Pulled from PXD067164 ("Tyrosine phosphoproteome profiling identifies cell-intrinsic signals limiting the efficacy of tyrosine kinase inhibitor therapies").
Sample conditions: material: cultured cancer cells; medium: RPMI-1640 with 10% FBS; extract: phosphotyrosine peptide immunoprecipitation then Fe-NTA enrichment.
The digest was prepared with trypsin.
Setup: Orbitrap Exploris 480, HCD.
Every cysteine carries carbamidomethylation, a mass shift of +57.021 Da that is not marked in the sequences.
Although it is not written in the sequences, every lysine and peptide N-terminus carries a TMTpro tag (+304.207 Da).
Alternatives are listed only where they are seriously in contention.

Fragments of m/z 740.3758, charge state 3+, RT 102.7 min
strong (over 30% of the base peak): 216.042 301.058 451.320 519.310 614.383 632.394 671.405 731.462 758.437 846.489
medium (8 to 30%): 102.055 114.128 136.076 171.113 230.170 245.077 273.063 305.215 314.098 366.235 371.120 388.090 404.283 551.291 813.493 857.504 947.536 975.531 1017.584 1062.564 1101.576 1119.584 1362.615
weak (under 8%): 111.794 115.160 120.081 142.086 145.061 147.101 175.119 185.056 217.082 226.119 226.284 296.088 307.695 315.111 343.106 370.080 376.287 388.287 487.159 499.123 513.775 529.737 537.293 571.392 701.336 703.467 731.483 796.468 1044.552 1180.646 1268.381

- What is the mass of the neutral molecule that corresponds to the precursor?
  Multiplying (m/z − 1.00728) by 3 gives a neutral mass of 2218.106 Da.

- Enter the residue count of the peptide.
  Its length is 14 residues.

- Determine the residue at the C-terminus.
  That is lysine (K).

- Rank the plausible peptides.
  VDLVDESGY(+79.97)VSGYK
Confidence: confident
Alternatives: -

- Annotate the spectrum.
  y1 at 451.320, y2 at 614.383, y2²⁺ at 307.695, y3 at 671.405, y4 at 758.437, y5 at 857.504, b1 at 404.283, b2 at 519.310, b3 at 632.394, b4 at 731.462, b5 at 846.489, b6 at 975.531, b7 at 1062.564, b8 at 1119.584, b9 at 1362.615, b7-H2O at 1044.552, b8-H2O at 1101.576, a1 at 376.287, a4 at 703.467, a6 at 947.536, internal-SG at 145.061, internal-ES at 217.082, internal-DE at 245.077, internal-GY(+79.97)-CO at 273.063, internal-GY(+79.97) at 301.058, internal-Y(+79.97)V-CO at 315.111, internal-Y(+79.97)V at 343.106, internal-SGY(+79.97)-H2O at 370.080, internal-SGY(+79.97) at 388.090, internal-SGY(+79.97)V at 487.159, imm. E at 102.055, imm. Y at 136.076, imm. Y(ph) at 216.042, tag ion at 305.215

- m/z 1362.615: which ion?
  That peak, m/z 1362.615, is b9: the first 9 residues (VDLVDESGY), charge 1+.

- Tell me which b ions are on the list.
  b1, b2, b3, b4, b5, b6, b7, b8 and b9.

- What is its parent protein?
  Tubulin polymerization-promoting protein (TPPP, O94811), residues 193 to 206.